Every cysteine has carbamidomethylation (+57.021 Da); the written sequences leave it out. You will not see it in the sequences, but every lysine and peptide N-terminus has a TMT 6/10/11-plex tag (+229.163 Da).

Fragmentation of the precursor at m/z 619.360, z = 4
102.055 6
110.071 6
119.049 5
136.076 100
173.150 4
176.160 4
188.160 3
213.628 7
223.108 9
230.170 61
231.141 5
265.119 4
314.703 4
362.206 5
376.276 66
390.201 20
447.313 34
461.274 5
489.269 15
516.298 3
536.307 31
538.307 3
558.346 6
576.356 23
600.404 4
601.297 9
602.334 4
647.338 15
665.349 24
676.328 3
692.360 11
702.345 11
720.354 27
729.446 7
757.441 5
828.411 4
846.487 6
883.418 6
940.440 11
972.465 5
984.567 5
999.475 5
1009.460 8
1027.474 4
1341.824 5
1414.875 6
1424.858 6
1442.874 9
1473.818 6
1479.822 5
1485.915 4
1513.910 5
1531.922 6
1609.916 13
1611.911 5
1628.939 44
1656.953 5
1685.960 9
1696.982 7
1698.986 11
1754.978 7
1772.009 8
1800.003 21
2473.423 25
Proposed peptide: RIEELNKTAN[+0.9840]GNVEAK
Certainty: 0.98
Lower-ranked matches: nothing close
Formula: C98[13C]12H187N26[15N]3O34
Share of listed intensity explained: 43%
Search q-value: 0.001
Measured neutral mass: 2473.411 Da
What each peak is: 102.055 is Imm-E; 230.170 is tag ion; 314.703 is b_3^2+; 376.276 is y_1; 447.313 is y_2; 558.346 is y_3-H2O; 576.356 is y_3; 600.404 is a_3; 729.446 is a_4; 757.441 is b_4; 846.487 is y_6; 984.567 is b_6; 1341.824 is b_7; 1414.875 is a_8; 1424.858 is b_8-H2O; 1442.874 is b_8; 1485.915 is a_9; 1513.910 is b_9; 1611.911 is b_10-NH3; 1628.939 is b_10; 1685.960 is b_11; 1772.009 is a_12; 1800.003 is b_12

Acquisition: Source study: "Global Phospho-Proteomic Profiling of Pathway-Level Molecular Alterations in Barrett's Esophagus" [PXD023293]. The material is from Homo sapiens. Digestion protease: trypsin. MS used: Q Exactive HF-X. Where isotope peaks gave a fragment's charge, it was converted to its singly charged m/z.